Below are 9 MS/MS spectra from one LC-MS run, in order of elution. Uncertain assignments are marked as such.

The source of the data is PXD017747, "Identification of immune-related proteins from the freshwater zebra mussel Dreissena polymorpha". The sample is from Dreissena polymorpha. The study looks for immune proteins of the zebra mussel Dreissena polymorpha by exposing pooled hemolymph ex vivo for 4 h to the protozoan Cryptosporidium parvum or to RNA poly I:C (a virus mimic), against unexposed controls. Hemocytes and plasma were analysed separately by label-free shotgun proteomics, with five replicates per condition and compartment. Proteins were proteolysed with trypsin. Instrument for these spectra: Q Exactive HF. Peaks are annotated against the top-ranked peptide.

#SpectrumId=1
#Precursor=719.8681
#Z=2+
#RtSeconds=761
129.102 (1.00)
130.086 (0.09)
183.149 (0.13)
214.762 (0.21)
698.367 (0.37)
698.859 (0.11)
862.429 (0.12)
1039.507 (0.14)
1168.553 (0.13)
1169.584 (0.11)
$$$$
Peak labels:
m/z 1039.507: y8
Rank 1: KDRTMPMYLQR
Confidence: weak
Alternative assignments: n/a

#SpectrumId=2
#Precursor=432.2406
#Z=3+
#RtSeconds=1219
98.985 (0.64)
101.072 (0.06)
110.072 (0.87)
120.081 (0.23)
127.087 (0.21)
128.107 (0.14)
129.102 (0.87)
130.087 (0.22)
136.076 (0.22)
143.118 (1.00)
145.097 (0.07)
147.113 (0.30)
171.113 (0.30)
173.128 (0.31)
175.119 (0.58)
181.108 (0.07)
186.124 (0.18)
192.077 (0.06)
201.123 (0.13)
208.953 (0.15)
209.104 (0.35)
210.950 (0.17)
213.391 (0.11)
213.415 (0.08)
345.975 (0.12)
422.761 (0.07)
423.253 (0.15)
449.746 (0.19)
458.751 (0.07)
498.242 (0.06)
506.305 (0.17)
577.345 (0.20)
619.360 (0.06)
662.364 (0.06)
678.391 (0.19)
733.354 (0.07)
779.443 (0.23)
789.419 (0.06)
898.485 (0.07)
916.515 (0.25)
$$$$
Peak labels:
m/z 175.119: y1
m/z 506.305: y4
m/z 577.345: y5
m/z 678.391: y6
m/z 779.443: y7
m/z 916.515: y8
m/z 458.751: y8++
m/z 171.113: b2
m/z 898.485: y8-H2O
m/z 449.746: y8-H2O++
m/z 143.118: a2
m/z 181.108: int AH-CO
m/z 209.104: int AH
m/z 110.072: Imm-H
m/z 120.081: Imm-F
Rank 1: AVAHHTTAAFIR
Confidence: strong
Alternative assignments: n/a
PTMs: none
Elemental formula: C58H91N19O15
Bond coverage: 7 of 11
Taxon: Dreissena polymorpha

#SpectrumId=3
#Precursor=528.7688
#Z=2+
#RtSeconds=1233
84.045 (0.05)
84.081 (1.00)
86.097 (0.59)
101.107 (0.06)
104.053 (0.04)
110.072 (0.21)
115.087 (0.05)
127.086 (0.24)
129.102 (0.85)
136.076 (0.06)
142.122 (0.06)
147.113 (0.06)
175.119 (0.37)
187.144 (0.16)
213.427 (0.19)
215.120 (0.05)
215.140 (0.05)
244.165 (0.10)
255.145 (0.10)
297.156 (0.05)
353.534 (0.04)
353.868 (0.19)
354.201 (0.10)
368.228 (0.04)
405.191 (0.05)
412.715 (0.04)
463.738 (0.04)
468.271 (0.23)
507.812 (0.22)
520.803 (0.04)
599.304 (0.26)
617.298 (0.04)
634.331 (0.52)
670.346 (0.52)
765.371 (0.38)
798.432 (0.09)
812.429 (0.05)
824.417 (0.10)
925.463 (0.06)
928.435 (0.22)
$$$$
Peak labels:
m/z 175.119: y1
m/z 634.331: y5
m/z 765.371: y6
m/z 928.435: y7
m/z 617.298: y5-NH3
m/z 405.191: b3-H2O
m/z 101.107: a1
m/z 297.156: int PAQ
m/z 84.045: Imm-Q-NH3
m/z 84.081: Imm-K-NH3
m/z 104.053: Imm-M
m/z 136.076: Imm-Y
Rank 1: KYMPAQYR
Confidence: strong
Alternative assignments: n/a
PTMs: none
Elemental formula: C48H73N13O12S
Bond coverage: 4 of 7
Taxon: Dreissena polymorpha

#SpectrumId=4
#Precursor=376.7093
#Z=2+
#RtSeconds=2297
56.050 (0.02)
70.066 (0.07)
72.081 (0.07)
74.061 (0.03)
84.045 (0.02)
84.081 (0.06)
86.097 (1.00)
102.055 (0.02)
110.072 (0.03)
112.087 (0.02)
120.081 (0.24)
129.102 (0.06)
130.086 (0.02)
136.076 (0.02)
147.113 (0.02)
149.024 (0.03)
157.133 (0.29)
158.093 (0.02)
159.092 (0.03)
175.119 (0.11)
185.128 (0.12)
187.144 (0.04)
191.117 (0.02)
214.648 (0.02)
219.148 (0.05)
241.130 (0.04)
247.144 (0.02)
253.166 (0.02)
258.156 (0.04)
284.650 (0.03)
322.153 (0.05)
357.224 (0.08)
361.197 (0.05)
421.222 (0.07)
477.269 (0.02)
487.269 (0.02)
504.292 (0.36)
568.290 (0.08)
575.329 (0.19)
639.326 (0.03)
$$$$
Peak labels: none made
Rank 1: none found

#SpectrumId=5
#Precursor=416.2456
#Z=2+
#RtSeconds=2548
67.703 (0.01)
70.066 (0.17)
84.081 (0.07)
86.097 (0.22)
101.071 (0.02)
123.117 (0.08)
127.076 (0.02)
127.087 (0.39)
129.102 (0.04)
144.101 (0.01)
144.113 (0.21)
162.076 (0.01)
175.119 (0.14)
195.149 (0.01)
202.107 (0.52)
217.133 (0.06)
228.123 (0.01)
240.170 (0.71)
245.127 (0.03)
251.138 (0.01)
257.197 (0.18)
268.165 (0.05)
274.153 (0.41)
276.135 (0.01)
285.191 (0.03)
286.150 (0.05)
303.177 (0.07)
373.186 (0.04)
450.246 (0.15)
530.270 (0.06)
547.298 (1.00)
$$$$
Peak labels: none made
Rank 1: no peptide assigned

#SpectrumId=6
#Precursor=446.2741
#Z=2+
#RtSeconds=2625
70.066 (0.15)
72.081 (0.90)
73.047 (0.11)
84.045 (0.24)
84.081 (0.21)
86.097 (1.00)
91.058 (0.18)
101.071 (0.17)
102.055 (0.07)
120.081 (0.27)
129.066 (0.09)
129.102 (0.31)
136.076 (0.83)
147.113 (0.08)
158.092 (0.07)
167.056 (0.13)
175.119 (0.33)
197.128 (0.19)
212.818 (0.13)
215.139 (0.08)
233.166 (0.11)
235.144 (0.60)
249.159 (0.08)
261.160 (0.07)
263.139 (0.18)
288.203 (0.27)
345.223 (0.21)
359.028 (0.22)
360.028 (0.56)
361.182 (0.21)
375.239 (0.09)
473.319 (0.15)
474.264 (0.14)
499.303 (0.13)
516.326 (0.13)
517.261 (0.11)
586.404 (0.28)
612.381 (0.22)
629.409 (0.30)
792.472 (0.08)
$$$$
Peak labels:
m/z 175.119: y1
m/z 516.326: y4
m/z 629.409: y5
m/z 792.472: y6
m/z 263.139: b2
m/z 158.092: y1-NH3
m/z 499.303: y4-NH3
m/z 612.381: y5-NH3
m/z 235.144: a2
m/z 72.081: Imm-V
m/z 84.081: Imm-K-NH3
m/z 86.097: Imm-L/I
m/z 136.076: Imm-Y
Rank 1: VYLVNKR
Confidence: moderate
Alternative assignments: n/a

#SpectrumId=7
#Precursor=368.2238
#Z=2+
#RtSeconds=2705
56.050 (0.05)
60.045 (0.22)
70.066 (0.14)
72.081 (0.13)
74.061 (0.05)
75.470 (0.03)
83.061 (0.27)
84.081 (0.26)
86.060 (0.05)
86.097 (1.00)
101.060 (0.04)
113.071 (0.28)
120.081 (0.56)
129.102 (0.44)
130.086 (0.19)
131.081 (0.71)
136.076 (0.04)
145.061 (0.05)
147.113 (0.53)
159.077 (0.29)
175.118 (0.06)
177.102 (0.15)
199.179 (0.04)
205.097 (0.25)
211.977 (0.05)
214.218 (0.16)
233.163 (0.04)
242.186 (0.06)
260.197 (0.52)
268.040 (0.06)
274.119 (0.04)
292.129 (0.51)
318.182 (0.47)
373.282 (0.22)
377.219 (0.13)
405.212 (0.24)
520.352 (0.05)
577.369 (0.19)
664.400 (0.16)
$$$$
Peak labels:
m/z 147.113: y1
m/z 260.197: y2
m/z 373.282: y3
m/z 520.352: y4
m/z 577.369: y5
m/z 664.400: y6
m/z 159.077: b2
m/z 129.102: y1-H2O
m/z 130.086: y1-NH3
m/z 242.186: y2-H2O
m/z 131.081: a2
m/z 145.061: int SG
m/z 177.102: int GF-CO
m/z 205.097: int GF
m/z 274.119: int SGF-H2O
m/z 292.129: int SGF
m/z 318.182: int GFL
m/z 405.212: int SGFL
m/z 60.045: Imm-S
m/z 84.081: Imm-K-NH3
m/z 86.097: Imm-L/I
m/z 120.081: Imm-F
Rank 1: ASGFLLK
Confidence: strong
Alternative assignments: n/a
PTMs: none
Elemental formula: C35H58N8O9
Bond coverage: 6 of 6
Taxon: Dreissena polymorpha

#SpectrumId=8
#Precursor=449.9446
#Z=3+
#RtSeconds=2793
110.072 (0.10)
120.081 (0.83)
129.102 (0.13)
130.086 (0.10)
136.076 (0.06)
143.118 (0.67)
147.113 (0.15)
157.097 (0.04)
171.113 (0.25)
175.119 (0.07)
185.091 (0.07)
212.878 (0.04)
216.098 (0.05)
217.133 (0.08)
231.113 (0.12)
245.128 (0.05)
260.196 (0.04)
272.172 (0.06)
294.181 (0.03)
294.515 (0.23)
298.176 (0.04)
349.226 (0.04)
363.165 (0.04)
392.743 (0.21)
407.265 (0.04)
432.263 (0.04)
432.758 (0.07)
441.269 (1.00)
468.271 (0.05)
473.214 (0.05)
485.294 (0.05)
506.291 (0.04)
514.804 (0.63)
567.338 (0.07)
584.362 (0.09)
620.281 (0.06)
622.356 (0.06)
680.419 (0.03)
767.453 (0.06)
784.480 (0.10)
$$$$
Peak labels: none made
Rank 1: no peptide assigned

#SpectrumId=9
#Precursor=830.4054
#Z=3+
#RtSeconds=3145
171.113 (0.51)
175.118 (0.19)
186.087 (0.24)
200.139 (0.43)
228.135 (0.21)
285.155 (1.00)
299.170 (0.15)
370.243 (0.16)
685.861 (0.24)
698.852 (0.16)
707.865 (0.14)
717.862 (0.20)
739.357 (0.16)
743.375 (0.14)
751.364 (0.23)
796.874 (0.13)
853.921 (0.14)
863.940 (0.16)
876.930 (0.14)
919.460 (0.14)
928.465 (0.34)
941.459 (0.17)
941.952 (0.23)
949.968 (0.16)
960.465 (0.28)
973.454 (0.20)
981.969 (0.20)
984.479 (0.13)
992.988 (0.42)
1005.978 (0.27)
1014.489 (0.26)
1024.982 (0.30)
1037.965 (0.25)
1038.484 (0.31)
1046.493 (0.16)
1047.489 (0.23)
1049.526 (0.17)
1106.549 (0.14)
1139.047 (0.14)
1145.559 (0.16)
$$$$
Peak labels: none made
Rank 1: unknown